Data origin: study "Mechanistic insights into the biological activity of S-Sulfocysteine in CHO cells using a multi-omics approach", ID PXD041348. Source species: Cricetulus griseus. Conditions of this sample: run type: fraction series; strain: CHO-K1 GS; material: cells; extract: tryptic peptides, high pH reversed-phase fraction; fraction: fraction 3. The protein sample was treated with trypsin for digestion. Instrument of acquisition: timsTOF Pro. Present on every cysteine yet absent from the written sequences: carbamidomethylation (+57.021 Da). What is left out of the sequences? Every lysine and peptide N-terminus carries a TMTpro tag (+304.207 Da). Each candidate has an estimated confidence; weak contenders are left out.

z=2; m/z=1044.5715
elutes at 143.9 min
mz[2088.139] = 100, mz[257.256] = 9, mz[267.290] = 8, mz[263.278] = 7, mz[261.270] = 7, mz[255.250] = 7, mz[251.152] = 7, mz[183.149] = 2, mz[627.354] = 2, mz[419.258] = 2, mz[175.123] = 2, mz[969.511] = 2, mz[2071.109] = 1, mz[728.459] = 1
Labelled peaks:
627.35  y6
969.51  y10
419.26  b1 +N
728.46  b4 +PLV
2088.14  precursor
ID: NPLVYLDVGADGQPLGR
Confidence: 90%
Mods: only the fixed ones
Chemical formula: C87[13C]7H151N23[15N]2O28
Bond coverage: 4 of 16
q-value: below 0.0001
From protein: Peptidyl-prolyl cis-trans isomerase (Ppif, G3HHA7)
Observed mass: 2087.128 Da
Order taken from the database: P2-V4, Y5-D7, V8-D11, G12-R17